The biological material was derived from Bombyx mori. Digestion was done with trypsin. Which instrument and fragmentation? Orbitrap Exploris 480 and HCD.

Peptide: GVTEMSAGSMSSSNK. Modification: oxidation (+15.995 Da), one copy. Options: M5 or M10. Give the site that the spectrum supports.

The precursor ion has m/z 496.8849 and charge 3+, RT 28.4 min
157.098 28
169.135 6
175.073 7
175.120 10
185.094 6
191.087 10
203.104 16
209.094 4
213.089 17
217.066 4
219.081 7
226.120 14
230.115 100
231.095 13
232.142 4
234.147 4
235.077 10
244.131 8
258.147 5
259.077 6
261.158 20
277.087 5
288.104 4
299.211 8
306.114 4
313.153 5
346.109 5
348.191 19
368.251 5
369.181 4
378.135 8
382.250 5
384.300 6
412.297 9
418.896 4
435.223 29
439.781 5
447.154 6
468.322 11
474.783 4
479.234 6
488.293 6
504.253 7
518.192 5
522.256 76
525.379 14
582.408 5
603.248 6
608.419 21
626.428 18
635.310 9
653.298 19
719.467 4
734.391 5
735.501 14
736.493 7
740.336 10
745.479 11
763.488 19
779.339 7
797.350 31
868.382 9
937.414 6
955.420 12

Modification site M5, peptide GVTEM(ox)SAGSMSSSNK. The evidence from y6 at 653.298, y8 at 797.350 and y10 at 955.420 fits M5 and not M10.

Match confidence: 0.99
Matched peaks: 261.16 -> y2; 348.19 -> y3; 435.22 -> y4; 522.26 -> y5; 653.30 -> y6; 740.34 -> y7; 797.35 -> y8; 868.38 -> y9; 955.42 -> y10; 157.10 -> b2; 258.15 -> b3; 244.13 -> y2-NH3; 779.34 -> y8-H2O; 937.41 -> y10-H2O; 369.18 -> b4-H2O; 603.25 -> b6-H2O; 288.10 -> int M(ox)SA-H2O; 306.11 -> int M(ox)SA; 378.14 -> int TEM(ox)